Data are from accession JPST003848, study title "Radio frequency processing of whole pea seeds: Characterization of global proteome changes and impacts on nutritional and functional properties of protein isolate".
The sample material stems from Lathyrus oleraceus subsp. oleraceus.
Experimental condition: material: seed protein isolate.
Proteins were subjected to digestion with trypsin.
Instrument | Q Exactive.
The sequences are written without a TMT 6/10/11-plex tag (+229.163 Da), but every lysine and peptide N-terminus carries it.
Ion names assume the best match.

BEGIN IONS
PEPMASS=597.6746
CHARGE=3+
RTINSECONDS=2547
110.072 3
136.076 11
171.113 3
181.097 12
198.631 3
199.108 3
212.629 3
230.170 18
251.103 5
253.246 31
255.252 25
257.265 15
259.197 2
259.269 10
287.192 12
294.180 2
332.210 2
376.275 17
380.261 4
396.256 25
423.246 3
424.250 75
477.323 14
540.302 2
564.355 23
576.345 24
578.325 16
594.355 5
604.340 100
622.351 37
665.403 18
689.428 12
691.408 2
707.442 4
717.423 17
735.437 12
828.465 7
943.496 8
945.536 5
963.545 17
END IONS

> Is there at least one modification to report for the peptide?
Modifications to report: none.

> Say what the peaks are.
376.275: y1
477.323: y2
564.355: y3
665.403: y4
828.465: y5
943.496: y6
287.192: b1
424.250: b2
212.629: b2++
622.351: b4
735.437: b5
963.545: b7
604.340: b4-H2O
717.423: b5-H2O
945.536: b7-H2O
259.197: a1
396.256: a2
594.355: a4
707.442: a5
171.113: PT-CO internal
181.097: PT-H2O internal
199.108: PT internal
540.302: PTLID internal
110.072: immonium H
136.076: immonium Y
230.170: whole tag

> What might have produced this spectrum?
GHPTLIDYTSTK, confident

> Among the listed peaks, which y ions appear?
y1, y2, y3, y4, y5 and y6.

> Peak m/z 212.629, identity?
That peak, m/z 212.629, is b2++: the first 2 residues (GH), charge 2+.